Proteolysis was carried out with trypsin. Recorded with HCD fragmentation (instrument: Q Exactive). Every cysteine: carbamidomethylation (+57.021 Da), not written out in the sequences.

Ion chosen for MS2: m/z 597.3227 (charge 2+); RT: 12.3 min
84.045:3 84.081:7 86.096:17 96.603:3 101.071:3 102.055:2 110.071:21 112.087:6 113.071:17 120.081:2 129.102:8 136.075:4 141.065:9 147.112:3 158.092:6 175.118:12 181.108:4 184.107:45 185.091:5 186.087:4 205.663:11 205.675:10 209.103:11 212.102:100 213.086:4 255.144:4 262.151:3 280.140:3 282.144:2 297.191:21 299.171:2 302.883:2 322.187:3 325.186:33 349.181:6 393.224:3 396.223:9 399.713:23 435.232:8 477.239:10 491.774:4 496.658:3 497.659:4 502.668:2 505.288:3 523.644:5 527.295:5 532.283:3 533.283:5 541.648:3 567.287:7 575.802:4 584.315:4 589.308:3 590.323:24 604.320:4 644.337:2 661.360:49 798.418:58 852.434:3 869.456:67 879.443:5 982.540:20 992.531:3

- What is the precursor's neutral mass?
  1192.631 Da, from (m/z − 1.00728) × 2.

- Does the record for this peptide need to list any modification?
  Yes. Present: an acetaldehyde adduct on the N-terminus.

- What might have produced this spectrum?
  [Delta:H(2)C(2)]-NALAHALQSSR (confidence 0.90)

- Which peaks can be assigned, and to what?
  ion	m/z
y1	175.118
y2	262.151
y3	349.181
y4	477.239
y5	590.323
y6	661.360
y7	798.418
y7²⁺	399.713
y8	869.456
y8²⁺	435.232
y9	982.540
y9²⁺	491.774
y10²⁺	527.295
b1	141.065
b2	212.102
b3	325.186
b4	396.223
b5	533.283
b6	604.320
y1-NH3	158.092
y6-NH3	644.337
y8-NH3	852.434
a1	113.071
a2	184.107
a3	297.191
a5	505.288
int(AH-CO)	181.108
int(AH)	209.103
int(AHA)	280.140
int(LAH)	322.187
int(ALAH)	393.224
Imm-Q-NH3	84.045
Imm-L/I	86.096
Imm-Q	101.071
Imm-H	110.071
Imm-R-NH3	112.087

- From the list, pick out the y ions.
  y1, y2, y3, y4, y5, y6, y7, y8, y9 and y10.

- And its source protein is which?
  Myosin-2 (Myh2, G3UW82), residues 1334 to 1344; number of other genes with the same peptide: 4.